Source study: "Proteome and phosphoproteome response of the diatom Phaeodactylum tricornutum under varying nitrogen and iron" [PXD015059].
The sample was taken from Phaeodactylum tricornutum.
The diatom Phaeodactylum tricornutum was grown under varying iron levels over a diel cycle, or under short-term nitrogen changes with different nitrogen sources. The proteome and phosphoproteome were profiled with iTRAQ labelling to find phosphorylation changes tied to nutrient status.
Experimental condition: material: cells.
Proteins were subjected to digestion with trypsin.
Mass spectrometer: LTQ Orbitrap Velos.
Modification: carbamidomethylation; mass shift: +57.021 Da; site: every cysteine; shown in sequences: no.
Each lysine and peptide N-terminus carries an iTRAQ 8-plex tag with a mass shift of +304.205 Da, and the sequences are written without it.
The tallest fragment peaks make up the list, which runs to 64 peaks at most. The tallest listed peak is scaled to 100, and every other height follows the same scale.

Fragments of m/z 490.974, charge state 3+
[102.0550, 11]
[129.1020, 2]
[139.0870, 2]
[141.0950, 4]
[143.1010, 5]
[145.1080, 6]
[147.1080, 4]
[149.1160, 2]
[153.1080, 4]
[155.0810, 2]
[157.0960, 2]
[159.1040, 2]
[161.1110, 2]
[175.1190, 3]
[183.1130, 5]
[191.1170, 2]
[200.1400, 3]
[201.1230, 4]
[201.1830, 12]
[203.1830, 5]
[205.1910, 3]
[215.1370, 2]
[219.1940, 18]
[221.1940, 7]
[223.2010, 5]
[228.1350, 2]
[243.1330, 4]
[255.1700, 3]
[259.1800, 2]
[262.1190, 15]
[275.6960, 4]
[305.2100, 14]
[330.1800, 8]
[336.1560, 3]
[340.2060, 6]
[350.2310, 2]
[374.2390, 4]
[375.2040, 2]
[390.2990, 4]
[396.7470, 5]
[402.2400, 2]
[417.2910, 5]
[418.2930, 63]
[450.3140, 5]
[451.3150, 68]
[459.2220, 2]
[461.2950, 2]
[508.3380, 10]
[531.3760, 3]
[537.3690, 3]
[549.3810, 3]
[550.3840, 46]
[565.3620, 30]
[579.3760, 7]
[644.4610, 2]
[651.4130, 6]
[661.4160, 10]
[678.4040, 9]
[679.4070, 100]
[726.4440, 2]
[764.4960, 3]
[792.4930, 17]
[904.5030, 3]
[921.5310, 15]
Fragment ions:
immonium E	102.0550
int NI-CO	200.1400
int IE-CO	215.1370
int NI	228.1350
int IE	243.1330
int FN	262.1190
y2 2+	275.6960
tag ion	305.2100
int FNI	375.2040
a1	390.2990
b1	418.2930
y1	451.3150
a2	537.3690
y2	550.3840
b2	565.3620
a3	651.4130
y3-H2O	661.4160
b3	679.4070
a4	764.4960
b4	792.4930
b5-NH3	904.5030
b5	921.5310
Sequence: IFNIEVK, probability 99%
PTMs: only the fixed ones | Elemental formula: C55[13C]14H115N15[15N]2O17 | Monoisotopic mass: 1469.9067 Da | Matched intensity: 70% | Bond coverage: 6 of 6 | From protein: oligopeptidase A (PTTT1_LOCUS2344, A0A8J9RZ95) | Residues: 409-415 | Organism: Phaeodactylum tricornutum | Order not shown by the fragments: none